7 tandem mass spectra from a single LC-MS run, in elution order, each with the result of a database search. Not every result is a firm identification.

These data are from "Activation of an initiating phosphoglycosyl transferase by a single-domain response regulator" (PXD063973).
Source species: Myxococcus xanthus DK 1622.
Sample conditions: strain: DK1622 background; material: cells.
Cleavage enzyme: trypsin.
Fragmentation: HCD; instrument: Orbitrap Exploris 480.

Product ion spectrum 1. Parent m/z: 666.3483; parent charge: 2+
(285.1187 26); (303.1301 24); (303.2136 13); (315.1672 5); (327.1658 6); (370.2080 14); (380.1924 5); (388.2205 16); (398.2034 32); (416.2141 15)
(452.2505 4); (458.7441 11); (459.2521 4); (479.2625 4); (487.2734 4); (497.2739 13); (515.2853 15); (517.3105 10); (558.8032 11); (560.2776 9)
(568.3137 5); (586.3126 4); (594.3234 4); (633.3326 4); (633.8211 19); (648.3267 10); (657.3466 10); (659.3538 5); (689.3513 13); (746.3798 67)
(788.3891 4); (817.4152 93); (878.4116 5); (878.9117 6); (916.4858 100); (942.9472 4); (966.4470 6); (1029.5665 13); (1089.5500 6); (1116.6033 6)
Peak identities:
303.2136  y2
517.3105  y4
689.3513  y6
746.3798  y7
817.4152  y8
916.4858  y9
458.7441  y9++
1029.5665  y10
1116.6033  y11
558.8032  y11++
594.3234  y12++
303.1301  b4
416.2141  b5
515.2853  b6
586.3126  b7
285.1187  b4-H2O
398.2034  b5-H2O
497.2739  b6-H2O
568.3137  b7-H2O
388.2205  a5
657.3466  prec-H2O++
Possible identities: {"SGASIVAGGDVDRK": "confident"}
Chemical formula: C54H94N18O21
Calculated monoisotopic mass: 1330.6841 Da
Precursor error: -1.5 ppm
Matched intensity: 80%
Protein's organism: Myxococcus xanthus

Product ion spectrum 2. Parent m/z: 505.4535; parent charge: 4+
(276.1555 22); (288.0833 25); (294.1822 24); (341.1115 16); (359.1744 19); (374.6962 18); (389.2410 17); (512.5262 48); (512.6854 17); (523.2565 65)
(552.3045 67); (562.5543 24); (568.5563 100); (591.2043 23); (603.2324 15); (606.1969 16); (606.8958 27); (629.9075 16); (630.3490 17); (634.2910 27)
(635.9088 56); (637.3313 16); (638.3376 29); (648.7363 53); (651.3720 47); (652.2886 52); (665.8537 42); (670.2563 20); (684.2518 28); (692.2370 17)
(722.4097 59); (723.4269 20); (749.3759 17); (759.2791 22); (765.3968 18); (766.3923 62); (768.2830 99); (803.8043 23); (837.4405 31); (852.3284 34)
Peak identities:
523.2565  y5
684.2518  y13++
768.2830  y15++
803.8043  y16++
852.3284  y17++
759.2791  y15-H2O++
Possible identities: {"ISDPAPATC(+57.02)GAC(+57.02)GAEGSMTK with a calcium ion in place of two protons (+37.947 Da) (unlocalised)": "tentative"}

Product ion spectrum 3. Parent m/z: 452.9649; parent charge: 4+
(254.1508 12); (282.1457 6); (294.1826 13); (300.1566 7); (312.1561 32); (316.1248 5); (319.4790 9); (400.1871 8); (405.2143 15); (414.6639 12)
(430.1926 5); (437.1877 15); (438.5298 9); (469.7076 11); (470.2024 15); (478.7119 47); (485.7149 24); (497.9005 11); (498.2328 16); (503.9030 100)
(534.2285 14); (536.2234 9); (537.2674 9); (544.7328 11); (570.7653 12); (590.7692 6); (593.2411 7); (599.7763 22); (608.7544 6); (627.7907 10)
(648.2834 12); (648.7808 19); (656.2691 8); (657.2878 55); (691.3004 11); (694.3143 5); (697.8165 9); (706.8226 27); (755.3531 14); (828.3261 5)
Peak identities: no ion series assigned
Possible identities: no confident match

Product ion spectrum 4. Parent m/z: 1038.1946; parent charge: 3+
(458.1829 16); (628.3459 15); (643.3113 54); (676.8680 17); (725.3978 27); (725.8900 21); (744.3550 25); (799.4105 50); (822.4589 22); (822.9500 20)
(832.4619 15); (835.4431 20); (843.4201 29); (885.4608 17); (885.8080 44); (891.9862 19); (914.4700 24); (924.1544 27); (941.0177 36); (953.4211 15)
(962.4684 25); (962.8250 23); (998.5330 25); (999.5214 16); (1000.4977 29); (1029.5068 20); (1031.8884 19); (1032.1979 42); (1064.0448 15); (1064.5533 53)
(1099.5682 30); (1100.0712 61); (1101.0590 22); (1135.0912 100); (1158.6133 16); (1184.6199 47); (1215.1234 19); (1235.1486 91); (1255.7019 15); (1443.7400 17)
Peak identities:
799.4105  y15++
941.0177  y18++
998.5330  y19++
1064.0448  y20++
1099.5682  y21++
1135.0912  y22++
1184.6199  y23++
1235.1486  y24++
458.1829  b4
643.3113  b6
744.3550  b7
843.4201  b8
914.4700  b9
1443.7400  b14
1032.1979  prec-NH3+++
1064.5533  y20++ isotope
1100.0712  y21++ isotope
Possible identities: {"LNDDGKTVAAMDVLAPGIGEIIGGSQREER via the M+1 peak": "tentative", "INDDGKTVAAMDVLAPGIGEIIGGSQREER via the M+1 peak": "tentative"}
These differ only by I and L, which have the same mass.

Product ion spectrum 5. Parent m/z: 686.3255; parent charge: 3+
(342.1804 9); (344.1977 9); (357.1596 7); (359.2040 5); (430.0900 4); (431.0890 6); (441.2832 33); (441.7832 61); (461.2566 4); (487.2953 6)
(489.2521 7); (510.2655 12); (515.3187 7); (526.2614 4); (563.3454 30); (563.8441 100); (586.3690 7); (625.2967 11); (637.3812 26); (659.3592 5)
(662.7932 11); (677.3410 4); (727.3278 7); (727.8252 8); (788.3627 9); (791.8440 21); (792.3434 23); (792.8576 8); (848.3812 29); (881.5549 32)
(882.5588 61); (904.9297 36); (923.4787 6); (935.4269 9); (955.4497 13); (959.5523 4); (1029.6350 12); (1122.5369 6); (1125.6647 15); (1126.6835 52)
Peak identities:
510.2655  y4
625.2967  y5
788.3627  y6
935.4269  y7
727.3278  y12++
791.8440  y13++
848.3812  y14++
904.9297  y15++
955.4497  y16++
1122.5369  b10
344.1977  b3-H2O
727.8252  y12++ isotope
792.3434  y13++ isotope
Possible identities: {"FTLLEEPQAAFYDYTAR with a sodium ion in place of a proton (+21.982 Da); the site is not settled": "fairly confident"}
Protein's organism: Myxococcus xanthus

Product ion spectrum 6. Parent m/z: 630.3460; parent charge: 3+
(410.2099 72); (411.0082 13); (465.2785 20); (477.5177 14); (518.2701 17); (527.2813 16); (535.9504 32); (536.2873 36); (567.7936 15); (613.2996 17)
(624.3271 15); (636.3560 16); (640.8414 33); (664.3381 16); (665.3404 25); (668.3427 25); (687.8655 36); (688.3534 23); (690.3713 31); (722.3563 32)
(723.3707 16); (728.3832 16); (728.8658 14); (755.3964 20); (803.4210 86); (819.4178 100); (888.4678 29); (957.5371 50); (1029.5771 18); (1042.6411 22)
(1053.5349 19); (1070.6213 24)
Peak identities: no ion series assigned
Possible identities: unknown

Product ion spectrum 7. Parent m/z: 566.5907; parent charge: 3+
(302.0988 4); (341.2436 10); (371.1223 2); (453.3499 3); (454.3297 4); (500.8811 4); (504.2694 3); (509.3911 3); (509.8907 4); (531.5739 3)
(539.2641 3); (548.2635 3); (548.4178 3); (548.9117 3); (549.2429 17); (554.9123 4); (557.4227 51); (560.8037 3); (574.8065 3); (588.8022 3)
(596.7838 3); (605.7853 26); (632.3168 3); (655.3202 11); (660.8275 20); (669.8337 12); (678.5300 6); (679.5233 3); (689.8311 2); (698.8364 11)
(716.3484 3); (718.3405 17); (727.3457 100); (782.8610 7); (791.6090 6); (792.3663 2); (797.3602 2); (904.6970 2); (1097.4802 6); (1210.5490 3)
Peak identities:
1097.4802  y12
1210.5490  y13
302.0988  b3
371.1223  b4-H2O
Possible identities: {"DEGSVLGGVGLGSLLGDD with a calcium ion in place of two protons (+37.947 Da) (unlocalised)": "tentative"}